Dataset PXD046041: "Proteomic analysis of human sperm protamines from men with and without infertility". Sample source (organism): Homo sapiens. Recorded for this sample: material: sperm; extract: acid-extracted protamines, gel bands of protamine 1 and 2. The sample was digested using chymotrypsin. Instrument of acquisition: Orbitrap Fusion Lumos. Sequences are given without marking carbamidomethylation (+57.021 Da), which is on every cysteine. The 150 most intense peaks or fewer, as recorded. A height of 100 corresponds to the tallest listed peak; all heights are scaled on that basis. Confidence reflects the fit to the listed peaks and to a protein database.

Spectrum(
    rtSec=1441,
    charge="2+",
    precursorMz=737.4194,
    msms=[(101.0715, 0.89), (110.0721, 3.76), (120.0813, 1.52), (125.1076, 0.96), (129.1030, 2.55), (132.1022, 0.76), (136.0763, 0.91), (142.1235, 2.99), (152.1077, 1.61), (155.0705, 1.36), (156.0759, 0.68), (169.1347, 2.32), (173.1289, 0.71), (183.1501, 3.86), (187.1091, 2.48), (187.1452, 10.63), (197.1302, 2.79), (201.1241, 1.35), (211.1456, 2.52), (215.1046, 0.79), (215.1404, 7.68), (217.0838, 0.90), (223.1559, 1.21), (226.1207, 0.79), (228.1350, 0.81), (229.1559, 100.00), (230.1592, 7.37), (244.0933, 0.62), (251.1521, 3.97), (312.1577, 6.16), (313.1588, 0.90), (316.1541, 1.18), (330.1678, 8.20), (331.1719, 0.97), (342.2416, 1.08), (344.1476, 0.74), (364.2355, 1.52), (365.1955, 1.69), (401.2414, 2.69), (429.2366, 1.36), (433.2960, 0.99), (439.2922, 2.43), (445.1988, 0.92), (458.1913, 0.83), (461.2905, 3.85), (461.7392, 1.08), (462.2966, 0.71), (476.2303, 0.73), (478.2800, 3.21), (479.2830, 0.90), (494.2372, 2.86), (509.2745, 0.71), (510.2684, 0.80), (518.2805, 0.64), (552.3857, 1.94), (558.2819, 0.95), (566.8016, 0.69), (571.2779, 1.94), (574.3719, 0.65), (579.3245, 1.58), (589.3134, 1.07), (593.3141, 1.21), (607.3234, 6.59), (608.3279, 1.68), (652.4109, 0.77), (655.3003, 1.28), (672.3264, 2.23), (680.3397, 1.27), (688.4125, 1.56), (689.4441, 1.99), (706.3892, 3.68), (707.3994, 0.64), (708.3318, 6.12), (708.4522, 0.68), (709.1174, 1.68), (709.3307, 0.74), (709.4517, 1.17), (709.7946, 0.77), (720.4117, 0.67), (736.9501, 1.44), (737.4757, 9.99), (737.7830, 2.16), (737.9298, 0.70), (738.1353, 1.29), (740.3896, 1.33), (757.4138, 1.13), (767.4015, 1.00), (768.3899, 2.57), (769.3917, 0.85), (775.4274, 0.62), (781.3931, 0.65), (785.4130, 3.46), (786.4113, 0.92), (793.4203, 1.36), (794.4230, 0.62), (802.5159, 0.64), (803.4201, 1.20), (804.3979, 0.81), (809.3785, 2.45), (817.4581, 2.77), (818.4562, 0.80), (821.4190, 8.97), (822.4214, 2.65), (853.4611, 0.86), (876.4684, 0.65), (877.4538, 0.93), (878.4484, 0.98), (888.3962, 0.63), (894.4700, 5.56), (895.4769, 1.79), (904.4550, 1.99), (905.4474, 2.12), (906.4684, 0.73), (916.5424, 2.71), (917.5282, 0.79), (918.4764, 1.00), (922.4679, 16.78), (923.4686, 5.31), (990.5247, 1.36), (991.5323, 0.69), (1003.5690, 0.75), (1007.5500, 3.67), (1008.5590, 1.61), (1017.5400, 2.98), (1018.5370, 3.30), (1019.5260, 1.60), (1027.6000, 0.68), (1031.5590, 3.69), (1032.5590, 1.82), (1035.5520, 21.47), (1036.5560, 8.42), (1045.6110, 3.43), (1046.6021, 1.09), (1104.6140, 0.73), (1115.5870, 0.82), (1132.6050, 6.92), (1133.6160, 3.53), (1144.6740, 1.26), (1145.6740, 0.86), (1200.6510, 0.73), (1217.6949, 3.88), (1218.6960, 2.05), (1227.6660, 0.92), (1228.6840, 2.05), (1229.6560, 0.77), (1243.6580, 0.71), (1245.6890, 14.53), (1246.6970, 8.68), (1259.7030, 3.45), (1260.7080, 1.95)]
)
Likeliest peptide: LTDVENLHLPLPL (very high, 99%)
Formula: C68H112N16O20
Error: +0.2 ppm
Bonds covered: 11 of 12
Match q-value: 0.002
Source protein: Beta-casein (CSN2, P02666)
Residues: 142-154
Species: Bos taurus
Observed mass: 1472.824 Da
Specificity: one end was not made by the enzyme
Order taken from the database: L1-T2
Peaks accounted for: 132.1022 y1 | 229.1559 y2 | 342.2416 y3 | 439.2922 y4 | 552.3857 y5 | 689.4441 y6 | 802.5159 y7 | 1045.6110 y9 | 1144.6740 y10 | 1259.7030 y11 | 215.1404 b2 | 330.1678 b3 | 429.2366 b4 | 558.2819 b5 | 672.3264 b6 | 785.4130 b7 | 922.4679 b8 | 461.7392 b8++ | 1035.5520 b9 | 518.2805 b9++ | 1132.6050 b10 | 566.8016 b10++ | 1245.6890 b11 | 211.1456 y2-H2O | 1027.6000 y9-H2O | 197.1302 b2-H2O | 312.1577 b3-H2O | 655.3003 b6-NH3 | 767.4015 b7-H2O | 768.3899 b7-NH3 | 904.4550 b8-H2O | 905.4474 b8-NH3 | 1017.5400 b9-H2O | 1018.5370 b9-NH3 | 509.2745 b9-H2O++ | 1115.5870 b10-NH3 | 1227.6660 b11-H2O | 1228.6840 b11-NH3 | 187.1452 a2 | 401.2414 a4 | 757.4138 a7 | 894.4700 a8 | 1007.5500 a9 | 1104.6140 a10 | 1217.6949 a11 | 187.1091 int. DV-CO | 215.1046 int. DV | 217.0838 int. TD | 223.1559 int. LH-CO | 228.1350 int. NL | 244.0933 int. EN | 251.1521 int. LH | 316.1541 int. TDV | 344.1476 int. DVE | 364.2355 int. LHL | 365.1955 int. NLH | 445.1988 int. TDVE | 458.1913 int. DVEN | 461.2905 int. LHLP | 478.2800 int. NLHL | 494.2372 int. ENLH | 110.0721 Imm-H | 230.1592 y2 iso1 | 313.1588 b3-H2O iso1 | 331.1719 b3 iso1 | 462.2966 int. LHLP iso1 | 479.2830 int. NLHL iso1 | 769.3917 b7-NH3 iso1 | 786.4113 b7 iso1 | 895.4769 a8 iso1 | 923.4686 b8 iso1 | 1008.5590 a9 iso1 | 1019.5260 b9-NH3 iso1 | 1036.5560 b9 iso1 | 1046.6021 y9 iso1 | 1133.6160 b10 iso1 | 1145.6740 y10 iso1 | 1218.6960 a11 iso1 | 1246.6970 b11 iso1 | 1260.7080 y11 iso1